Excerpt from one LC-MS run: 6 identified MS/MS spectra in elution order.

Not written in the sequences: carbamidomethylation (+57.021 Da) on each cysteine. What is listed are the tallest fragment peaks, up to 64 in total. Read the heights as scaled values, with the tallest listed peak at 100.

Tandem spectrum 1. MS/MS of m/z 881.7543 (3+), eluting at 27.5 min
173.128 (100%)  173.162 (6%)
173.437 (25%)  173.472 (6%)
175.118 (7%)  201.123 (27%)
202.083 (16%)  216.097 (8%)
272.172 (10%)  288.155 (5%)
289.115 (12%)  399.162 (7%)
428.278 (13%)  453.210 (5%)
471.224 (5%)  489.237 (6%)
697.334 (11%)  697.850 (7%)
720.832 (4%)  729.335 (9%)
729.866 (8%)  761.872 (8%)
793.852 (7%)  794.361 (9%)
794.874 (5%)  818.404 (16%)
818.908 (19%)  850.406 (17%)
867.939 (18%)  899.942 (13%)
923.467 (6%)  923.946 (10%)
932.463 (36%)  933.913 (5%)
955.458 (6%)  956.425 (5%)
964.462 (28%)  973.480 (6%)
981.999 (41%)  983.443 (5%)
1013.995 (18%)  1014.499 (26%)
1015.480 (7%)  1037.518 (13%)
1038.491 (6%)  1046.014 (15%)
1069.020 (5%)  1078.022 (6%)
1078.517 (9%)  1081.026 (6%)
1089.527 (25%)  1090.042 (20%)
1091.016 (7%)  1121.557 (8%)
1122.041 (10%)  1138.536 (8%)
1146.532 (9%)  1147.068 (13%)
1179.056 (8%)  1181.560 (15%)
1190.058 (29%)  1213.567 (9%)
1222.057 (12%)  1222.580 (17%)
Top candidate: SISNSQVEVLENCGHSVVM(+15.99)ERPR
Match probability: 0.90
Alternatives: none found
Formula: C107H179N35O39S2; Precursor mass error: -4.9 ppm; Observed mass: 2642.241 Da; Residues whose order the peaks leave open: S1-I2, N12-E20
Identified fragments:
173.128 (100%) [a2]  173.162 (6%) [n/a]
173.437 (25%) [n/a]  173.472 (6%) [n/a]
175.118 (7%) [y1]  201.123 (27%) [b2]
202.083 (16%) [n/a]  216.097 (8%) [n/a]
272.172 (10%) [y2]  288.155 (5%) [b3]
289.115 (12%) [int SNS]  399.162 (7%) [n/a]
428.278 (13%) [y3]  453.210 (5%) [n/a]
471.224 (5%) [b5-H2O]  489.237 (6%) [b5]
697.334 (11%) [n/a]  697.850 (7%) [n/a]
720.832 (4%) [y12-NH3++]  729.335 (9%) [y12++]
729.866 (8%) [n/a]  761.872 (8%) [n/a]
793.852 (7%) [y13++]  794.361 (9%) [y13++ 13C]
794.874 (5%) [n/a]  818.404 (16%) [y14-CH4SO++]
818.908 (19%) [y14-CH4SO++ 13C]  850.406 (17%) [y14++]
867.939 (18%) [y15-CH4SO++]  899.942 (13%) [y15++]
923.467 (6%) [n/a]  923.946 (10%) [n/a]
932.463 (36%) [y16-CH4SO++]  933.913 (5%) [n/a]
955.458 (6%) [y16-H2O++]  956.425 (5%) [n/a]
964.462 (28%) [y16++]  973.480 (6%) [n/a]
981.999 (41%) [y17-CH4SO++]  983.443 (5%) [n/a]
1013.995 (18%) [y17++]  1014.499 (26%) [y17++ 13C]
1015.480 (7%) [n/a]  1037.518 (13%) [n/a]
1038.491 (6%) [n/a]  1046.014 (15%) [n/a]
1069.020 (5%) [y18-H2O++]  1078.022 (6%) [y18++]
1078.517 (9%) [y18++ 13C]  1081.026 (6%) [n/a]
1089.527 (25%) [n/a]  1090.042 (20%) [n/a]
1091.016 (7%) [n/a]  1121.557 (8%) [y19++]
1122.041 (10%) [n/a]  1138.536 (8%) [n/a]
1146.532 (9%) [n/a]  1147.068 (13%) [n/a]
1179.056 (8%) [n/a]  1181.560 (15%) [n/a]
1190.058 (29%) [n/a]  1213.567 (9%) [y21-NH3++]
1222.057 (12%) [y21++]  1222.580 (17%) [n/a]

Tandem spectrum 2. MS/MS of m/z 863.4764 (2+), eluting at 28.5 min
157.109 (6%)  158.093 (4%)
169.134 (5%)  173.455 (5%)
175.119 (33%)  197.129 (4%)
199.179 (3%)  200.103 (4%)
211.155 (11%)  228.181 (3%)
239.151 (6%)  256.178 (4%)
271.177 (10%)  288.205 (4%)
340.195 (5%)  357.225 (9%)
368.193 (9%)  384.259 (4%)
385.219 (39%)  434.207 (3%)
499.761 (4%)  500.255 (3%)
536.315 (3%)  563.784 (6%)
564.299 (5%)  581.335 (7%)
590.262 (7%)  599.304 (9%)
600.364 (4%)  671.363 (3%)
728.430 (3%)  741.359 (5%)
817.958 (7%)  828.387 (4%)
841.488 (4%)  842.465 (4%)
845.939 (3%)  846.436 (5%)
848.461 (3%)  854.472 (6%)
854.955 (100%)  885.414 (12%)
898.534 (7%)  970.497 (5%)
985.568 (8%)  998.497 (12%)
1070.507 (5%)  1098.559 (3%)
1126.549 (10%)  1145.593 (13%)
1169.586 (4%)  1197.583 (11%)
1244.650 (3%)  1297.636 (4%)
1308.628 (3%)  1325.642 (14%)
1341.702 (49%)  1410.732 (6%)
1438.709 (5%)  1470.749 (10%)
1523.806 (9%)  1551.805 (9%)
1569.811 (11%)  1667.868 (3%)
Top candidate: RVEPVCSGLQAQILR
Match probability: 0.99
Alternatives: none found
Formula: C73H128N24O22S; Precursor mass error: +1.5 ppm; Observed mass: 1724.938 Da; Residues whose order the peaks leave open: none
Identified fragments:
157.109 (6%) [n/a]  158.093 (4%) [y1-NH3]
169.134 (5%) [n/a]  173.455 (5%) [n/a]
175.119 (33%) [y1]  197.129 (4%) [n/a]
199.179 (3%) [n/a]  200.103 (4%) [n/a]
211.155 (11%) [n/a]  228.181 (3%) [a2]
239.151 (6%) [b2-NH3]  256.178 (4%) [b2]
271.177 (10%) [y2-NH3]  288.205 (4%) [y2]
340.195 (5%) [n/a]  357.225 (9%) [a3]
368.193 (9%) [b3-NH3]  384.259 (4%) [y3-NH3]
385.219 (39%) [b3]  434.207 (3%) [b8-H2O++]
499.761 (4%) [b9++]  500.255 (3%) [n/a]
536.315 (3%) [n/a]  563.784 (6%) [b10++]
564.299 (5%) [y10-H2O++]  581.335 (7%) [b5]
590.262 (7%) [n/a]  599.304 (9%) [b11++]
600.364 (4%) [y5]  671.363 (3%) [y12++]
728.430 (3%) [y6]  741.359 (5%) [b6]
817.958 (7%) [n/a]  828.387 (4%) [b7]
841.488 (4%) [n/a]  842.465 (4%) [n/a]
845.939 (3%) [n/a]  846.436 (5%) [n/a]
848.461 (3%) [n/a]  854.472 (6%) [parent-H2O++]
854.955 (100%) [parent-NH3++]  885.414 (12%) [b8]
898.534 (7%) [y8]  970.497 (5%) [a9]
985.568 (8%) [y9]  998.497 (12%) [b9]
1070.507 (5%) [n/a]  1098.559 (3%) [a10]
1126.549 (10%) [b10]  1145.593 (13%) [y10]
1169.586 (4%) [n/a]  1197.583 (11%) [b11]
1244.650 (3%) [y11]  1297.636 (4%) [n/a]
1308.628 (3%) [b12-NH3]  1325.642 (14%) [b12]
1341.702 (49%) [y12]  1410.732 (6%) [a13]
1438.709 (5%) [b13]  1470.749 (10%) [y13]
1523.806 (9%) [n/a]  1551.805 (9%) [b14]
1569.811 (11%) [y14]  1667.868 (3%) [n/a]

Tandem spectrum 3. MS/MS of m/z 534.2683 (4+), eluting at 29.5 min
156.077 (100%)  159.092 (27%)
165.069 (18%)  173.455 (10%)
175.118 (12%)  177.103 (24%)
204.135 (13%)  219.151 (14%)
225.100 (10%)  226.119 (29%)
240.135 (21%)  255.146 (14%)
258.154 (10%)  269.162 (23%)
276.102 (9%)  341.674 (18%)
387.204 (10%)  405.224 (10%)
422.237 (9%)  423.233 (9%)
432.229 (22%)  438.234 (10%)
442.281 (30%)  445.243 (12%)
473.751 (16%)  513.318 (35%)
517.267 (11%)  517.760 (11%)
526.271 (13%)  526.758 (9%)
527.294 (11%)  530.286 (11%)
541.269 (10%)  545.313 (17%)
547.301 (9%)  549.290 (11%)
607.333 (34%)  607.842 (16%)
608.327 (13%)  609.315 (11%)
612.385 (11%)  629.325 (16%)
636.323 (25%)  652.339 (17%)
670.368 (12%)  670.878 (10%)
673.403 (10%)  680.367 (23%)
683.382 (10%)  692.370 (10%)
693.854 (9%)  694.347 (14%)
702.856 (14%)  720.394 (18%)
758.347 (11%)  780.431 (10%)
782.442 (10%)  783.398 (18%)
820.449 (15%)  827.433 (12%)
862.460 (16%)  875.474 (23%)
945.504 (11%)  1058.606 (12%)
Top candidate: M(+15.99)QIM(+15.99)THFPGAISDKIYIH
Match probability: 0.99
Alternatives: none found
Formula: C96H148N24O27S2; Precursor mass error: +2.5 ppm; Observed mass: 2133.044 Da; Residues whose order the peaks leave open: M1-Q2, I3-F7, P8-I11, S12-D13
Identified fragments:
156.077 (100%) [y1]  159.092 (27%) [n/a]
165.069 (18%) [n/a]  173.455 (10%) [n/a]
175.118 (12%) [n/a]  177.103 (24%) [n/a]
204.135 (13%) [n/a]  219.151 (14%) [n/a]
225.100 (10%) [n/a]  226.119 (29%) [int PGA]
240.135 (21%) [n/a]  255.146 (14%) [n/a]
258.154 (10%) [n/a]  269.162 (23%) [y2]
276.102 (9%) [b2]  341.674 (18%) [n/a]
387.204 (10%) [n/a]  405.224 (10%) [y11+++]
422.237 (9%) [n/a]  423.233 (9%) [n/a]
432.229 (22%) [y3]  438.234 (10%) [y7++]
442.281 (30%) [n/a]  445.243 (12%) [n/a]
473.751 (16%) [n/a]  513.318 (35%) [n/a]
517.267 (11%) [n/a]  517.760 (11%) [n/a]
526.271 (13%) [n/a]  526.758 (9%) [n/a]
527.294 (11%) [y4-H2O]  530.286 (11%) [n/a]
541.269 (10%) [n/a]  545.313 (17%) [y4]
547.301 (9%) [n/a]  549.290 (11%) [n/a]
607.333 (34%) [y11++]  607.842 (16%) [n/a]
608.327 (13%) [n/a]  609.315 (11%) [n/a]
612.385 (11%) [n/a]  629.325 (16%) [n/a]
636.323 (25%) [n/a]  652.339 (17%) [n/a]
670.368 (12%) [n/a]  670.878 (10%) [n/a]
673.403 (10%) [y5]  680.367 (23%) [n/a]
683.382 (10%) [n/a]  692.370 (10%) [n/a]
693.854 (9%) [n/a]  694.347 (14%) [n/a]
702.856 (14%) [n/a]  720.394 (18%) [n/a]
758.347 (11%) [n/a]  780.431 (10%) [n/a]
782.442 (10%) [n/a]  783.398 (18%) [n/a]
820.449 (15%) [n/a]  827.433 (12%) [n/a]
862.460 (16%) [n/a]  875.474 (23%) [n/a]
945.504 (11%) [n/a]  1058.606 (12%) [n/a]

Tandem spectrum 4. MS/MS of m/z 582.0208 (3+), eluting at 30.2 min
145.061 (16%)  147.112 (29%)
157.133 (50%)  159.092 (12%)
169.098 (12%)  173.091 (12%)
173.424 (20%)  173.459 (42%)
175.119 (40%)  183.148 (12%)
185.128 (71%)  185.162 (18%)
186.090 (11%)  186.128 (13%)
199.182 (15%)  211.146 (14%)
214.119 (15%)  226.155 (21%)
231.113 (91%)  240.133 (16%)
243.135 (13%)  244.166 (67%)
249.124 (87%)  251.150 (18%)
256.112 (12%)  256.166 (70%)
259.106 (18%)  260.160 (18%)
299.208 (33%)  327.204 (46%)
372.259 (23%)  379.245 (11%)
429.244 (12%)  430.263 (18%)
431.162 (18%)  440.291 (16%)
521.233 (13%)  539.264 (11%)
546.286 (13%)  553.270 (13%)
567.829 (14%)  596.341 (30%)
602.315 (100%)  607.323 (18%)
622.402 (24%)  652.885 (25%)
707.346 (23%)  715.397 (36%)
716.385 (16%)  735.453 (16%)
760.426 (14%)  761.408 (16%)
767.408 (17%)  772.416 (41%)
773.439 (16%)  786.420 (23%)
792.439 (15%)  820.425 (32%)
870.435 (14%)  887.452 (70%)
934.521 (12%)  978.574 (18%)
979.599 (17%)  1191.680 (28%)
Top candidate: LAAAILGGVDQIHIKPK
Match probability: 0.99
Alternatives: none found
Formula: C80H138N22O21; Precursor mass error: -0.1 ppm; Observed mass: 1743.041 Da; Residues whose order the peaks leave open: L1-A2, G8-V9, D10-I12, H13-I14
Identified fragments:
145.061 (16%) [n/a]  147.112 (29%) [y1]
157.133 (50%) [a2]  159.092 (12%) [n/a]
169.098 (12%) [n/a]  173.091 (12%) [n/a]
173.424 (20%) [n/a]  173.459 (42%) [n/a]
175.119 (40%) [n/a]  183.148 (12%) [n/a]
185.128 (71%) [b2]  185.162 (18%) [n/a]
186.090 (11%) [n/a]  186.128 (13%) [n/a]
199.182 (15%) [n/a]  211.146 (14%) [n/a]
214.119 (15%) [int AAA]  226.155 (21%) [y2-H2O]
231.113 (91%) [n/a]  240.133 (16%) [n/a]
243.135 (13%) [n/a]  244.166 (67%) [y2]
249.124 (87%) [n/a]  251.150 (18%) [n/a]
256.112 (12%) [n/a]  256.166 (70%) [b3]
259.106 (18%) [n/a]  260.160 (18%) [n/a]
299.208 (33%) [a4]  327.204 (46%) [b4]
372.259 (23%) [y3]  379.245 (11%) [int HIK]
429.244 (12%) [n/a]  430.263 (18%) [n/a]
431.162 (18%) [n/a]  440.291 (16%) [b5]
521.233 (13%) [n/a]  539.264 (11%) [n/a]
546.286 (13%) [n/a]  553.270 (13%) [n/a]
567.829 (14%) [y10++]  596.341 (30%) [y11++]
602.315 (100%) [n/a]  607.323 (18%) [n/a]
622.402 (24%) [y5]  652.885 (25%) [y12++]
707.346 (23%) [n/a]  715.397 (36%) [n/a]
716.385 (16%) [n/a]  735.453 (16%) [n/a]
760.426 (14%) [n/a]  761.408 (16%) [n/a]
767.408 (17%) [n/a]  772.416 (41%) [n/a]
773.439 (16%) [n/a]  786.420 (23%) [n/a]
792.439 (15%) [n/a]  820.425 (32%) [n/a]
870.435 (14%) [n/a]  887.452 (70%) [n/a]
934.521 (12%) [n/a]  978.574 (18%) [y8]
979.599 (17%) [n/a]  1191.680 (28%) [y11]

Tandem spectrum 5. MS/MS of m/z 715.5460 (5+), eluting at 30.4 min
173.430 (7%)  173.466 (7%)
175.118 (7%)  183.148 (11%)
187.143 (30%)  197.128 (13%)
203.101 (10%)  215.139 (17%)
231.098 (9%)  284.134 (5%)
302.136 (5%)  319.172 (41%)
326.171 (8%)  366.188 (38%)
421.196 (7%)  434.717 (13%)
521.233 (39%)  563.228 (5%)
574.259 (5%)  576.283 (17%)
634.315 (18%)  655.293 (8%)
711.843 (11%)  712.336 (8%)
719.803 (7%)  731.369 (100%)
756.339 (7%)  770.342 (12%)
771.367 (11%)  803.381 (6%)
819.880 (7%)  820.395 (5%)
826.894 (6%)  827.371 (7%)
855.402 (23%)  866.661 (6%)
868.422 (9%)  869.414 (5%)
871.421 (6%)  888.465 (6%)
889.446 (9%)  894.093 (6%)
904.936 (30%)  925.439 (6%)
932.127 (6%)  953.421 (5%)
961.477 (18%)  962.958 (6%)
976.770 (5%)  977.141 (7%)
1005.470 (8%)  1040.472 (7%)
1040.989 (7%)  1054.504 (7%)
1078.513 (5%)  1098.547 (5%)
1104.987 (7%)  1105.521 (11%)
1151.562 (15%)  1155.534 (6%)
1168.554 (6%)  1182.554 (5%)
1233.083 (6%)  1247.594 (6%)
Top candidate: LTEACAHLRDPDCLLVATDRDPWHPLSDGSR
Match probability: 0.99
Alternatives: none found
Formula: C151H237N47O50S2; Precursor mass error: +1.3 ppm; Observed mass: 3572.694 Da; Residues whose order the peaks leave open: L1-T2, E3-C13, T18-D19, R20-D21, S27-D28, G29-S30
Identified fragments:
173.430 (7%) [n/a]  173.466 (7%) [n/a]
175.118 (7%) [y1]  183.148 (11%) [n/a]
187.143 (30%) [a2]  197.128 (13%) [b2-H2O]
203.101 (10%) [int TE-CO]  215.139 (17%) [b2]
231.098 (9%) [int TE]  284.134 (5%) [n/a]
302.136 (5%) [int TEA]  319.172 (41%) [y3]
326.171 (8%) [b3-H2O]  366.188 (38%) [y7++]
421.196 (7%) [int PWH]  434.717 (13%) [y8++]
521.233 (39%) [y5]  563.228 (5%) [n/a]
574.259 (5%) [n/a]  576.283 (17%) [y10++]
634.315 (18%) [y6]  655.293 (8%) [n/a]
711.843 (11%) [y12++]  712.336 (8%) [n/a]
719.803 (7%) [n/a]  731.369 (100%) [y7]
756.339 (7%) [n/a]  770.342 (12%) [b13++]
771.367 (11%) [n/a]  803.381 (6%) [n/a]
819.880 (7%) [y14++]  820.395 (5%) [n/a]
826.894 (6%) [n/a]  827.371 (7%) [n/a]
855.402 (23%) [y15++]  866.661 (6%) [n/a]
868.422 (9%) [y8]  869.414 (5%) [n/a]
871.421 (6%) [n/a]  888.465 (6%) [n/a]
889.446 (9%) [n/a]  894.093 (6%) [n/a]
904.936 (30%) [y16++]  925.439 (6%) [n/a]
932.127 (6%) [n/a]  953.421 (5%) [n/a]
961.477 (18%) [y17++]  962.958 (6%) [n/a]
976.770 (5%) [n/a]  977.141 (7%) [n/a]
1005.470 (8%) [n/a]  1040.472 (7%) [n/a]
1040.989 (7%) [n/a]  1054.504 (7%) [y9]
1078.513 (5%) [n/a]  1098.547 (5%) [n/a]
1104.987 (7%) [n/a]  1105.521 (11%) [n/a]
1151.562 (15%) [y10]  1155.534 (6%) [n/a]
1168.554 (6%) [n/a]  1182.554 (5%) [n/a]
1233.083 (6%) [n/a]  1247.594 (6%) [b11-NH3]

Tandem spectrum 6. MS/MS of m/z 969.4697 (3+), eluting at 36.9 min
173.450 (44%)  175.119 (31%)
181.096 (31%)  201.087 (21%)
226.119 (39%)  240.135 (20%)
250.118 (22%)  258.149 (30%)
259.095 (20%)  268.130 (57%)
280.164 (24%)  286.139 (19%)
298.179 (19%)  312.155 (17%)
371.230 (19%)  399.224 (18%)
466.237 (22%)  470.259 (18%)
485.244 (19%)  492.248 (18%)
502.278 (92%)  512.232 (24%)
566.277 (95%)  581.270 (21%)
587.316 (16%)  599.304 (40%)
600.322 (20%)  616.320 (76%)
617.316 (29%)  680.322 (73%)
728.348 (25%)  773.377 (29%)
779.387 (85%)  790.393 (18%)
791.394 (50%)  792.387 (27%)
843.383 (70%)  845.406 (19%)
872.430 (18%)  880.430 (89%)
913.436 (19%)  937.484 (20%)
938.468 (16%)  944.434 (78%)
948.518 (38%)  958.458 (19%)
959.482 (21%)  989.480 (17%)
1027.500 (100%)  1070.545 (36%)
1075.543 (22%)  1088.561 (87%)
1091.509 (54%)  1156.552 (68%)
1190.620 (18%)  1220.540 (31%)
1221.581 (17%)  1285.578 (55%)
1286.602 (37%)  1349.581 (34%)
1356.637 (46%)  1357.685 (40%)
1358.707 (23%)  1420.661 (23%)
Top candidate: EKYAIGEPTVPSTLAEEFTYNPFM(+15.99)R
Match probability: 0.99
Alternatives: none found
Formula: C132H196N30O42S; Precursor mass error: +1.0 ppm; Observed mass: 2905.387 Da; Residues whose order the peaks leave open: E1-K2, Y3-A4, I5-E7, P8-T9, P11-A15, P22-M24
Identified fragments:
173.450 (44%) [n/a]  175.119 (31%) [y1]
181.096 (31%) [n/a]  201.087 (21%) [n/a]
226.119 (39%) [n/a]  240.135 (20%) [b2-H2O]
250.118 (22%) [n/a]  258.149 (30%) [b2]
259.095 (20%) [n/a]  268.130 (57%) [int PST-H2O]
280.164 (24%) [int PTV-H2O]  286.139 (19%) [int PST]
298.179 (19%) [int PTV]  312.155 (17%) [n/a]
371.230 (19%) [n/a]  399.224 (18%) [int PSTL]
466.237 (22%) [n/a]  470.259 (18%) [int PSTLA]
485.244 (19%) [n/a]  492.248 (18%) [b4]
502.278 (92%) [y4-CH4SO]  512.232 (24%) [n/a]
566.277 (95%) [y4]  581.270 (21%) [n/a]
587.316 (16%) [b5-H2O]  599.304 (40%) [int PSTLAE]
600.322 (20%) [n/a]  616.320 (76%) [y5-CH4SO]
617.316 (29%) [n/a]  680.322 (73%) [y5]
728.348 (25%) [n/a]  773.377 (29%) [b7-H2O]
779.387 (85%) [y6-CH4SO]  790.393 (18%) [n/a]
791.394 (50%) [b7]  792.387 (27%) [n/a]
843.383 (70%) [y6]  845.406 (19%) [n/a]
872.430 (18%) [n/a]  880.430 (89%) [y7-CH4SO]
913.436 (19%) [n/a]  937.484 (20%) [n/a]
938.468 (16%) [n/a]  944.434 (78%) [y7]
948.518 (38%) [n/a]  958.458 (19%) [n/a]
959.482 (21%) [n/a]  989.480 (17%) [b9]
1027.500 (100%) [y8-CH4SO]  1070.545 (36%) [b10-H2O]
1075.543 (22%) [n/a]  1088.561 (87%) [b10]
1091.509 (54%) [y8]  1156.552 (68%) [y9-CH4SO]
1190.620 (18%) [n/a]  1220.540 (31%) [y9]
1221.581 (17%) [n/a]  1285.578 (55%) [y10-CH4SO]
1286.602 (37%) [n/a]  1349.581 (34%) [y10]
1356.637 (46%) [n/a]  1357.685 (40%) [n/a]
1358.707 (23%) [n/a]  1420.661 (23%) [n/a]

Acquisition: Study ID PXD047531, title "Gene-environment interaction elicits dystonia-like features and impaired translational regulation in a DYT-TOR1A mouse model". Sampled organism(s): Mus musculus. Tissue lysed in RIPA buffer, acetone precipitated, reduced and alkylated, separated by SDS-PAGE, each lane cut into 15 slices and digested in-gel with trypsin; nanoLC-MS/MS on Orbitrap Fusion, 30 min C18 gradient, HCD, data-dependent label-free acquisition. Sample details: material: cerebral cortex; treatment: naive (no nerve injury); fraction: 5. The enzyme used for digestion was trypsin. Fragment spectra were generated by HCD and measured on Orbitrap Fusion.